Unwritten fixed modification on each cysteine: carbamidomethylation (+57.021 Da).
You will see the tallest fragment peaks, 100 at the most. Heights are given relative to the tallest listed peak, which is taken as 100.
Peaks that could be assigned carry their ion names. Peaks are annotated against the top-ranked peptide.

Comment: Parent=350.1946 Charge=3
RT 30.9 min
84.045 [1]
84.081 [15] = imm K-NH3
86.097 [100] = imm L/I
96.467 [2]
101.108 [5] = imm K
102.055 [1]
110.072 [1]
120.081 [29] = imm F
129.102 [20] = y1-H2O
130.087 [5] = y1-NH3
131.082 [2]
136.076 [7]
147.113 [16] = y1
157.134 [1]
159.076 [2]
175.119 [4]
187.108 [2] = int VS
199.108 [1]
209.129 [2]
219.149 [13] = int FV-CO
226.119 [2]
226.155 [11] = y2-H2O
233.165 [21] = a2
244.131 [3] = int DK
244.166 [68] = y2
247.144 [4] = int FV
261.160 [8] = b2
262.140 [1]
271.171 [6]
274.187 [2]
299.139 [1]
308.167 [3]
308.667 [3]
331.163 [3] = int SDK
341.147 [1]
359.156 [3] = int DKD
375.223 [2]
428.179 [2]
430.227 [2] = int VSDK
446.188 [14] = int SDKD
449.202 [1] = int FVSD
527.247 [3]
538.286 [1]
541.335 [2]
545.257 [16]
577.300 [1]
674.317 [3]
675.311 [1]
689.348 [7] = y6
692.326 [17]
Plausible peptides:
- IFVSDKDPK [98%]
Calculated monoisotopic mass: 1047.5601 Da; Error: +1.8 ppm; Backbone bonds with an ion: 4 of 8

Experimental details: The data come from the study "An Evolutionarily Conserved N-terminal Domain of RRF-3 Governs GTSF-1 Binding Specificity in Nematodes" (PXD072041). The study covers Caenorhabditis briggsae and Pristionchus pacificus. Sample conditions: material: whole animals (gravid adults); genotype: wild type; treatment: IgG control (rabbit IgG); time: adult; extract: immunoprecipitation. Proteins were subjected to digestion with trypsin. Fragmentation by HCD; spectra measured on Q Exactive Plus.